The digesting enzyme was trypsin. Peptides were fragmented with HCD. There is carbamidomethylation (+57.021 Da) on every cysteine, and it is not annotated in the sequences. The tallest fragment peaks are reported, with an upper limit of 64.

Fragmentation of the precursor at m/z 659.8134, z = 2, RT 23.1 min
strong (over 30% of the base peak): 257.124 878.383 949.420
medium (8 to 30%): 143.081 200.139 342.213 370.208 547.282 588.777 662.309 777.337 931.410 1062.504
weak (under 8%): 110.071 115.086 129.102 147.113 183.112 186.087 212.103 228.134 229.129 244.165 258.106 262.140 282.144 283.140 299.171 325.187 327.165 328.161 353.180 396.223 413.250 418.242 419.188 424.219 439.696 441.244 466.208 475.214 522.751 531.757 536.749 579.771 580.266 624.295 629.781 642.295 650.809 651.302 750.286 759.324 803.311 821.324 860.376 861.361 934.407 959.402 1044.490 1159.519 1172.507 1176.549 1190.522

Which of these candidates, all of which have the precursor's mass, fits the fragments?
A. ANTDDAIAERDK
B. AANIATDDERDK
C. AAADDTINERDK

Option B.

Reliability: 99%
Fragment annotation: {"y8": 949.420, "b3": 257.124, "y7": 878.383, "a4": 342.213, "y9": 1062.504, "internal-NI-CO": 200.139, "y6": 777.337, "y10^2+": 588.777, "y4": 547.282, "b4": 370.208, "b2": 143.081, "y8-H2O": 931.410, "y5": 662.309, "a2": 115.086, "y10": 1176.549, "internal-NI": 228.134, "y9^2+": 531.757, "y11^2+": 624.295, "internal-ANI": 299.171, "y8^2+": 475.214, "p-H2O^2+": 650.809, "internal-AN": 186.087, "p-NH3^2+": 651.302, "y7-H2O": 860.376, "b5": 441.244, "b5-NH3": 424.219, "y3": 418.242, "y10-NH3^2+": 580.266, "y1": 147.113, "b4-NH3": 353.180, "y10-H2O^2+": 579.771, "y1-H2O": 129.102, "a5": 413.250, "b11": 1172.507, "y9-H2O": 1044.490, "y6-H2O": 759.324, "y7-NH3": 861.361, "a3": 229.129, "y10-NH3": 1159.519, "y9-H2O^2+": 522.751, "y7^2+": 439.696, "y8-H2O^2+": 466.208, "y2": 262.140}